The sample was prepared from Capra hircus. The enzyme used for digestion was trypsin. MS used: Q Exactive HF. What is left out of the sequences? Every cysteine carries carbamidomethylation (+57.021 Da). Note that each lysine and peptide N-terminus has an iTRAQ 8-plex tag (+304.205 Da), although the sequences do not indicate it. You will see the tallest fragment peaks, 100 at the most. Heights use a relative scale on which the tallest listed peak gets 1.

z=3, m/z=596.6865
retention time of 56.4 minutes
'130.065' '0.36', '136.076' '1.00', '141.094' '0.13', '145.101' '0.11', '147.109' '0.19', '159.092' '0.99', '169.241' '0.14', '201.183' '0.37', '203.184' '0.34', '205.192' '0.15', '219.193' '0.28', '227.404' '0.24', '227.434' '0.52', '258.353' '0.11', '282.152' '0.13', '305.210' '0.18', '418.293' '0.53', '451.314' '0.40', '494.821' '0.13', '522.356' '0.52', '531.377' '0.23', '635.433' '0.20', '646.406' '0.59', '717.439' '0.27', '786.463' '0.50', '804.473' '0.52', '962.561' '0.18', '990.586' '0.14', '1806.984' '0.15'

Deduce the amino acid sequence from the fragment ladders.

A precursor at m/z 596.6865 with charge 3+ means a neutral mass of 1787.038 Da.

y series (read from the C-terminus; start 19.018, water plus a proton):
y1 451.314: +432.296 = K(+304.21)
y2 522.356: +71.042 = A
y3 635.433: +113.077 = L/I
Subtracting the last y ion from MH+: 1152.61 = an unresolved gap

The b ladder begins at 1.007 (a proton) and is read from the N-terminus:
b1 418.293: +417.286 = L/I with the terminal +304.21
b2 531.377: +113.084 = L/I
b3 646.406: +115.029 = D
b4 717.439: +71.033 = A
b5 804.473: +87.034 = S

From b 804.473, y 635.433 and the neutral mass: 349.15 = a gap, perhaps W + Y

The steps fix LLDAS<349.15>LAK, where a mass stands for residues that they leave open. L = Leu or Ile.

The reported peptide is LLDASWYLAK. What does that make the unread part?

349.15 Da is WY, whose residues add up to 349.143.
Total: 1787.044 Da calculated, 1787.038 Da from the precursor.

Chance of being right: 0.99
Annotation: 136.076 is immonium Y | 159.092 is immonium W | 646.406 is b(3) | 418.293 is b(1) | 522.356 is y(2) | 804.473 is b(5) | 786.463 is b(5)-H2O | 451.314 is y(1) | 717.439 is b(4) | 531.377 is b(2) | 635.433 is y(3) | 305.210 is whole tag